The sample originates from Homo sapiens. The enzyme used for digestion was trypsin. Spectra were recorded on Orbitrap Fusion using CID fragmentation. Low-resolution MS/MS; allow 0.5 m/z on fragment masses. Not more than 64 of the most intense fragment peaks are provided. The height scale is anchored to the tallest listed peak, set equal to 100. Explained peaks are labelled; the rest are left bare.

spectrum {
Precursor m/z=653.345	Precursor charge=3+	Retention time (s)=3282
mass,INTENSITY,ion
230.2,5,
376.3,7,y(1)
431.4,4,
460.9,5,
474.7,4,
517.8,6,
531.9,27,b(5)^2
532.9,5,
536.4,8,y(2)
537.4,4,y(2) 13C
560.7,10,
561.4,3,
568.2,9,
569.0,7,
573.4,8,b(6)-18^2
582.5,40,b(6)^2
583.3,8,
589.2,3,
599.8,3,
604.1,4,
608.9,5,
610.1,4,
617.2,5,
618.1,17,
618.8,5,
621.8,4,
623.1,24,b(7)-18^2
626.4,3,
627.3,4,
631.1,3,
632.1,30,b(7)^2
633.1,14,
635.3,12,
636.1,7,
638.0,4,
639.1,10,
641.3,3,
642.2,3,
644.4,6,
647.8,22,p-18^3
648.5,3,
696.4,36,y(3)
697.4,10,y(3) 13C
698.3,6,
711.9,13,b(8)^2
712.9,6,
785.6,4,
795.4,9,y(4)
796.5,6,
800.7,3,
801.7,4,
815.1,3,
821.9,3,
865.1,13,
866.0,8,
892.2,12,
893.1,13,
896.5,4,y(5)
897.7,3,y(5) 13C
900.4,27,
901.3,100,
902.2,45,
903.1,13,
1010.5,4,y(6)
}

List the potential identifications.
[+229.1629]-C[+57.0215]K[+229.1629]NSNTVC[+57.0215]C[+57.0215]K[+229.1629]
Confidence: very high

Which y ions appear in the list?
y1, y2, y3, y4, y5 and y6.

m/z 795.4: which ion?
The identity of the m/z 795.4 peak is y(4): the last 4 residues (VCCK), charge 1+.